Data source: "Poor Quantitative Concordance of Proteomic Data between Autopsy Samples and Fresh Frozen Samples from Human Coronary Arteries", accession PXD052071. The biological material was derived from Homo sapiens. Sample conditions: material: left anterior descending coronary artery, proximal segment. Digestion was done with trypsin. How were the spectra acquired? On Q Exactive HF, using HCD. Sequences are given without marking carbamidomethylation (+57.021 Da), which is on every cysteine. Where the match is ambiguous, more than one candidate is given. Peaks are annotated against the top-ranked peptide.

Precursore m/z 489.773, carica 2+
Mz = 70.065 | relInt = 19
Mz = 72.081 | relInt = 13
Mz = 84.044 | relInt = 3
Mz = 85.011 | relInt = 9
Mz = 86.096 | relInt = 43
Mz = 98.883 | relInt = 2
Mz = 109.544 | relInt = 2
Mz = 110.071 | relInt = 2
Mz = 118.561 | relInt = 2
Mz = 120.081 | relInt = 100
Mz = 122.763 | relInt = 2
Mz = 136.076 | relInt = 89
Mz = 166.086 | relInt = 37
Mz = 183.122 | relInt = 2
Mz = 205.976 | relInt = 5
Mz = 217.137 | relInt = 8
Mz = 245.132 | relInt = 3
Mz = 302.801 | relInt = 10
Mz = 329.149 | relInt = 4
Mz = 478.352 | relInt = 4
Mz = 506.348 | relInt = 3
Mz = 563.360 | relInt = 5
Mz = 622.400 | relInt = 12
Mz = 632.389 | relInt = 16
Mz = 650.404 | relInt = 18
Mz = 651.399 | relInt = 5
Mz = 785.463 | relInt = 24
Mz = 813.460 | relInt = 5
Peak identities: 166.09 (y1 +F); 329.15 (y2 +Y); 183.12 (b1 +[Delta:H(2)C(2)]-R); 506.35 (b4 +LPI); 563.36 (b5 +G); 650.40 (b6 +S); 813.46 (b7 +Y); 632.39 (b6-18); 478.35 (a4); 622.40 (a6); 785.46 (a7); 70.07 (imm P); 86.10 (imm L/I); 120.08 (imm F); 136.08 (imm Y)
Best candidate: [Delta:H(2)C(2)]-RLPIGSYF (0.85) or something unlisted (0.15)
Modifications: an acetaldehyde adduct on the N-terminus
Theoretical neutral mass: 977.5335 Da
Intensity explained: 85%
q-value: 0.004
Protein: Mimecan (OGN, P20774)